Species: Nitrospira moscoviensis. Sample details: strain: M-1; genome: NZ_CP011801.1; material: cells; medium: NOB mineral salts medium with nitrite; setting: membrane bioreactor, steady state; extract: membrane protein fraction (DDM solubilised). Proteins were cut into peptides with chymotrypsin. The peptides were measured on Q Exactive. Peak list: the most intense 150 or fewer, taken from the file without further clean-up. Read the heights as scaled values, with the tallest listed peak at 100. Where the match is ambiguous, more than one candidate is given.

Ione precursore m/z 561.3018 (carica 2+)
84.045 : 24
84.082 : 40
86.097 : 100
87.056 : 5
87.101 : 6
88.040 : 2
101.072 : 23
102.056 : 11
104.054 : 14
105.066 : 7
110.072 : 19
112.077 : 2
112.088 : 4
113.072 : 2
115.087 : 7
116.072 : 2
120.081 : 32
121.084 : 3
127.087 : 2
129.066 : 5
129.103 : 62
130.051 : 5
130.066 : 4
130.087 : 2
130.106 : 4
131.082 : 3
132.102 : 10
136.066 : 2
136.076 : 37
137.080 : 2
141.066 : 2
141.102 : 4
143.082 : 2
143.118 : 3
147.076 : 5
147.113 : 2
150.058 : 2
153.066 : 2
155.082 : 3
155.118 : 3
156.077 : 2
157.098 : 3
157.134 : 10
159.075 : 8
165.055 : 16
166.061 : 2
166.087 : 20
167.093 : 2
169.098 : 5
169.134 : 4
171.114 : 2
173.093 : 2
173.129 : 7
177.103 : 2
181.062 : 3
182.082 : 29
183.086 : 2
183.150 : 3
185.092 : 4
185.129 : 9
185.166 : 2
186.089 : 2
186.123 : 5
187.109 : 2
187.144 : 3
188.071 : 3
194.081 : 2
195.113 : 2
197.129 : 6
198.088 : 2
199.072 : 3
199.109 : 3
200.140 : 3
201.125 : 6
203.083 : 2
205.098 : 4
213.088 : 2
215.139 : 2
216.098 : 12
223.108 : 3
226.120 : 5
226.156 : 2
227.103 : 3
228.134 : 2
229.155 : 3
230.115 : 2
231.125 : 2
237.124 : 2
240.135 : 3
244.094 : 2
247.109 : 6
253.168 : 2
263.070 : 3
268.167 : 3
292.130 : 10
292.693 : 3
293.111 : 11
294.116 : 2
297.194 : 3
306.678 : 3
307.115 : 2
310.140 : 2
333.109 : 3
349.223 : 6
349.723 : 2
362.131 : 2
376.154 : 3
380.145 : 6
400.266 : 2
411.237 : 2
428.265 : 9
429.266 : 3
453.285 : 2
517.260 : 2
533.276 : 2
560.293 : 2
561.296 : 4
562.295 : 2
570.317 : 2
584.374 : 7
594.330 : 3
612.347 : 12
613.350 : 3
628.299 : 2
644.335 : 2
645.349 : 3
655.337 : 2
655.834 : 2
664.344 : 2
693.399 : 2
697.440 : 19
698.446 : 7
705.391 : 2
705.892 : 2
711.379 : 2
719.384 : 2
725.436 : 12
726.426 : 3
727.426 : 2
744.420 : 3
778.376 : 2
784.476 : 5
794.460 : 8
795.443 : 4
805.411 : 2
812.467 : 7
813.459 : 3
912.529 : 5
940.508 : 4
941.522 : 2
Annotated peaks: y1 182.082, y2 310.140, b2 159.075, b4 428.265, b6 612.347, b6 2+ 306.678, b7 725.436, b8 812.467, b9 940.508, y2-H2O 292.130, y2-NH3 293.111, y3-NH3 380.145, b2-H2O 141.066, b4-NH3 411.237, b6-H2O 594.330, b8-H2O 794.460, b8-NH3 795.443, a2 131.082, a4 400.266, a7 697.440, a9 912.529, immonium Q-NH3 84.045, immonium L/I 86.097, immonium Q 101.072, immonium R-NH3 112.088, immonium Y 136.076, immonium L/I isotope 87.101, immonium Y isotope 137.080, y1 isotope 183.086, y2-NH3 isotope 294.116, b4 isotope 429.266, b6 isotope 613.350, a7 isotope 698.446
What it could be: {"TGLRPSISQY": "99%"}
Modifications: none
Elemental formula: C49H80N14O16
Mass error: +1.2 ppm
Share of listed intensity explained: 40%
Cleavages seen: 6 of 9
Source protein: LPS-assembly protein LptD (NITMOv2_1443, A0A0K2GA99)
Residues: 623-632
Protein's organism: Nitrospira moscoviensis
Precursor neutral mass: 1120.589 Da
Cleavage: one end was not made by the enzyme